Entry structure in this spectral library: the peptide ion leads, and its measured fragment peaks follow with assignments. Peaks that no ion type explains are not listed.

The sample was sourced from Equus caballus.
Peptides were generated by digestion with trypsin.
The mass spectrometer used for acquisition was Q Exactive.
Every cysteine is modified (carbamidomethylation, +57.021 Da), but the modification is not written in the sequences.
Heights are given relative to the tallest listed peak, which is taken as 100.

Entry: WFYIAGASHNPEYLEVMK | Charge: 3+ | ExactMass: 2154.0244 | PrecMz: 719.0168
peak  Mass  rel. int.  label
1  102.056  8.9  imm(E)
2  104.053  25.2  imm(M)
3  110.072  56.9  imm(H)
4  120.081  35.8  imm(F)
5  129.103  37.8  y1-H2O
6  130.087  22.7  y1-NH3
7  136.076  70.0  imm(Y)
8  147.113  39.9  y1
9  159.092  100.0  imm(W)
10  201.124  13.0  EV-CO internal
11  225.099  11.6  SH internal
12  227.103  12.1  PE internal
13  229.119  10.8  EV internal
14  243.134  9.3  LE internal
15  249.160  35.3  YI-CO internal
16  252.110  14.8  HN internal
17  277.155  17.0  YI internal
18  278.154  33.7  y2
19  283.145  17.6  FY-CO internal
20  306.161  72.5  a2
21  311.139  15.8  FY internal
22  334.156  39.4  b2
23  339.142  8.7  SHN internal
24  377.222  11.6  y3
25  390.167  11.4  PEY internal
26  406.200  6.8  EYL internal
27  497.219  8.4  b3
28  506.267  9.3  y4
29  619.349  6.2  y5
30  632.294  13.4  PEYLE internal
31  731.364  8.7  PEYLEV internal
32  773.375  5.8  y14++
33  782.412  7.6  y6
34  1008.509  24.2  y8
35  1122.555  10.2  y9
How sure: almost certain

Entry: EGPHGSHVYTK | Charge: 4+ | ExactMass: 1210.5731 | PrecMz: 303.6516
peak  Mass  rel. int.  label
1  102.055  3.8  a1
2  110.072  100.0  imm(H)
3  127.087  14.2  GP-CO internal
4  129.103  39.4  y1-H2O
5  130.087  28.1  y1-NH3
6  136.076  48.8  imm(Y)
7  147.113  30.0  y1
8  155.082  5.0  GP internal
9  169.061  7.2  b2-H2O
10  195.088  7.1  HG internal
11  197.104  3.4  SH-CO internal
12  207.124  5.7  PH-CO internal
13  225.098  3.1  SH internal
14  230.150  7.0  y2-H2O
15  235.119  7.2  PH internal
16  237.124  7.6  YT-CO internal
17  248.161  27.5  y2
18  264.110  4.5  HGS-H2O internal
19  265.120  5.0  YT internal
20  282.120  11.2  HGS internal
21  292.141  3.4  GPH internal
22  310.160  3.0  y8+++
23  342.647  3.5  b7-H2O++
24  381.189  5.1  GSHV internal
25  396.207  3.9  y7++
26  403.173  7.3  b4-H2O
27  411.224  15.3  y3
28  419.180  7.9  HGSH internal
29  460.194  4.1  b5-H2O
30  464.736  6.7  y8++
31  510.294  5.8  y4
32  516.231  4.4  PHGSH internal
33  547.226  3.7  b6-H2O
34  684.286  5.9  b7-H2O
How sure: almost certain

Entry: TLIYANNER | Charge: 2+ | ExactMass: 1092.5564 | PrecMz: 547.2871
peak  Mass  rel. int.  label
1  102.055  2.5  imm(E)
2  112.087  1.4  imm(R-NH3)
3  136.076  20.9  imm(Y)
4  158.093  5.0  y1-NH3
5  175.119  18.7  y1
6  187.144  100.0  a2
7  199.181  3.5  LI-CO internal
8  207.113  2.7  YA-CO internal
9  215.139  42.0  b2
10  227.175  2.4  LI internal
11  235.108  2.8  YA internal
12  249.160  7.9  IY-CO internal
13  277.154  2.9  IY internal
14  287.135  2.2  y2-NH3
15  304.162  2.7  y2
16  401.178  3.4  y3-NH3
17  515.221  2.4  y4-NH3
18  532.248  5.8  y4
19  586.259  2.2  y5-NH3
20  603.286  23.0  y5
21  766.348  39.9  y6
22  879.432  26.0  y7
How sure: almost certain